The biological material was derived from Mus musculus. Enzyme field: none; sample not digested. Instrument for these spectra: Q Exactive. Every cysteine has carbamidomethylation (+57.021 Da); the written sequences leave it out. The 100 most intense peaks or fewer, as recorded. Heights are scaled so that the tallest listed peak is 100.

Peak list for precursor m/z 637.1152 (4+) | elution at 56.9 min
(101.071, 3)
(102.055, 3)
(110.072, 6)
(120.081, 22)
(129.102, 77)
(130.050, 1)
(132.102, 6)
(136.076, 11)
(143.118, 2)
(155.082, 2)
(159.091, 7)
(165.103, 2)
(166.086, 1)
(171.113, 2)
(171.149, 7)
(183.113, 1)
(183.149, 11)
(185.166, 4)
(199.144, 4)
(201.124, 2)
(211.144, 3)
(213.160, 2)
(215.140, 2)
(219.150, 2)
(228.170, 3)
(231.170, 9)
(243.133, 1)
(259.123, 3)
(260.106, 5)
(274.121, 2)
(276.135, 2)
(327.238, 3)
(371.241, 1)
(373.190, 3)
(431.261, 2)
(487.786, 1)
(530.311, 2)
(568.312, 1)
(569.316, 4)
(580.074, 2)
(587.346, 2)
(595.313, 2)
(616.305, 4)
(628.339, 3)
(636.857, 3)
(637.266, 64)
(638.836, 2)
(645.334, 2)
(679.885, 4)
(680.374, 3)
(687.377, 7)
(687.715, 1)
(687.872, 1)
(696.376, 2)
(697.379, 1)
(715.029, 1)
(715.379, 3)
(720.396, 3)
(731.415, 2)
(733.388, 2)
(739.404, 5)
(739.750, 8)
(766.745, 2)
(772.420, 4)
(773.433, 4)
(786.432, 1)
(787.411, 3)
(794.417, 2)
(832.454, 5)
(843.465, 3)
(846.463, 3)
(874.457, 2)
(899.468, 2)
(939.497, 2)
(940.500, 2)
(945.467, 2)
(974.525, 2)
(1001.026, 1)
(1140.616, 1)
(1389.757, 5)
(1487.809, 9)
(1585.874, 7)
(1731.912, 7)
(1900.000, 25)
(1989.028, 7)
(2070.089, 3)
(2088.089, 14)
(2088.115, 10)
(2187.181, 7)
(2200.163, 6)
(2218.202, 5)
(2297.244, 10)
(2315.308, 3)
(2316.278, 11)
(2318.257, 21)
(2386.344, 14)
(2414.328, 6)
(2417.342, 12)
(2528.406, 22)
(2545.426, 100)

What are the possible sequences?
- KVVFEQTKVIADNVKDWSKVVL - 99%

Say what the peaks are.
132.102 y(1) | 231.170 y(2) | 846.463 y(7) | 487.786 y(8)++ | 687.377 y(12)++ | 1585.874 y(14) | 2318.257 y(20) | 773.433 y(20)+++ | 2417.342 y(21) | 228.170 b(2) | 327.238 b(3) | 731.415 b(6) | 832.454 b(7) | 530.311 b(9)++ | 679.885 b(12)++ | 786.432 b(14)++ | 1001.026 b(17)++ | 2088.115 b(18) | 739.404 b(19)+++ | 2315.308 b(20) | 772.420 b(20)+++ | 2414.328 b(21) | 213.160 y(2)-H2O | 211.144 b(2)-NH3 | 2070.089 b(18)-H2O | 2297.244 b(20)-H2O | 2386.344 a(21) | 2545.426 prec | 101.071 immonium Q | 102.055 immonium E | 120.081 immonium F | 159.091 immonium W

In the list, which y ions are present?
y1, y2, y7, y8, y12, y14, y20 and y21.

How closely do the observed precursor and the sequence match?
The theoretical value, m/z 637.1152, yields a relative error of +0.1 ppm.

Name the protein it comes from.
Triosephosphate isomerase (Tpi1, P17751), residues 142 to 163.